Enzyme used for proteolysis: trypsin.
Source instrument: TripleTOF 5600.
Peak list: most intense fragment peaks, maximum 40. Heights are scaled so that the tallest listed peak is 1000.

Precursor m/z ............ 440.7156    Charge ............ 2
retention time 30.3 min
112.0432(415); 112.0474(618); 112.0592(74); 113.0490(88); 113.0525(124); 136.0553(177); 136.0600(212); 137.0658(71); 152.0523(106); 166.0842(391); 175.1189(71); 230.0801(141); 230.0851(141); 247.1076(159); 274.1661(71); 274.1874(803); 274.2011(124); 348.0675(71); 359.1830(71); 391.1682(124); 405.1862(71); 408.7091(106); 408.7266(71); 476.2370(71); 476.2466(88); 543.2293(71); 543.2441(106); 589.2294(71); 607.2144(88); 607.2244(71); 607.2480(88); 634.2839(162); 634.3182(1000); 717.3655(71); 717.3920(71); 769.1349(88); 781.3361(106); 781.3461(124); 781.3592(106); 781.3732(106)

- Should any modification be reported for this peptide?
  Yes. Modification list: oxidation on M2.

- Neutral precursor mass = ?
  Neutral mass = 2 × (m/z − 1.00728) = 879.417 Da.

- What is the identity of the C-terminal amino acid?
  That is arginine (R).

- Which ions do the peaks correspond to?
  y1 +R = 175.1189 | y2 +V = 274.1874 | y4 +SD = 476.2466 | y6 +GT = 634.3182 | y7 +M(+15.99) = 781.3461 | b2 +VM(+15.99) = 247.1076 | b4 +GT = 405.1862 | b6 +SD = 607.2480 | b6-64 = 543.2441 | b6-18 = 589.2294

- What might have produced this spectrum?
  #1 VM(+15.99)GTSDVR [99%]